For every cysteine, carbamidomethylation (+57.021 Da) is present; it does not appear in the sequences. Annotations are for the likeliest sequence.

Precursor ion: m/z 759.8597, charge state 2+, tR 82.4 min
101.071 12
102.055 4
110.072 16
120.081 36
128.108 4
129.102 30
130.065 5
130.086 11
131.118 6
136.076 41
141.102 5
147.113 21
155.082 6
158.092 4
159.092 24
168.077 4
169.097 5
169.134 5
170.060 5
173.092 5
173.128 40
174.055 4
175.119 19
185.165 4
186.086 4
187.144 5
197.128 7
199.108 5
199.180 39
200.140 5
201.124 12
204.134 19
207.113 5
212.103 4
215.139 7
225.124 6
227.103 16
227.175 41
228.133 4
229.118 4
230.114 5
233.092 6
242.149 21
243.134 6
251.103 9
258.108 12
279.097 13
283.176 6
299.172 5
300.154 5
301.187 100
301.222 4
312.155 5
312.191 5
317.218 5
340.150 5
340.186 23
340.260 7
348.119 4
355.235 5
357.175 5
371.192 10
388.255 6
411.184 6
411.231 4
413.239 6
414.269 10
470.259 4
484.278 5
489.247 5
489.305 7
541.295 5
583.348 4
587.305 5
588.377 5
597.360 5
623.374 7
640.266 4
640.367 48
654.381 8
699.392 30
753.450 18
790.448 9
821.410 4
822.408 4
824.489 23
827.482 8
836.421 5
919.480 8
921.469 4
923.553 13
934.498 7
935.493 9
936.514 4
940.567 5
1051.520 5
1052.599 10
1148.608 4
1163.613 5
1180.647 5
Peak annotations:
147.113 y1 +K
204.134 y2 +G
317.218 y3 +L
388.255 y4 +A
489.305 y5 +T
588.377 y6 +V
790.448 y8 +AM
279.097 b2 +YD
129.102 y1-H2O
130.086 y1-NH3
348.119 b3-H2O
251.103 a2
102.055 E immonium
120.081 F immonium
136.076 Y immonium
Top candidate: YDSSFEAMVTALGK, 0.99
Modified residues: none
Calculated monoisotopic mass: 1517.7072 Da
Precursor mass error: -1.5 ppm
Explained intensity: 20%
Cleavages seen: 8 of 13
Protein match: Protein GREB1 (GREB1, Q4ZG55)
Precursor neutral mass: 1517.705 Da
Residues the ladder does not order: Y1-D2, S3-E6, A7-M8

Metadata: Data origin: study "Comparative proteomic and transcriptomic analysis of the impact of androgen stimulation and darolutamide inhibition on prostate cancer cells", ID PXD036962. Sample origin: Homo sapiens. Sample conditions: strain: VCaP; material: prostate cancer cell line. Proteolysis was carried out with trypsin. Spectra were recorded on Q Exactive Plus using HCD fragmentation.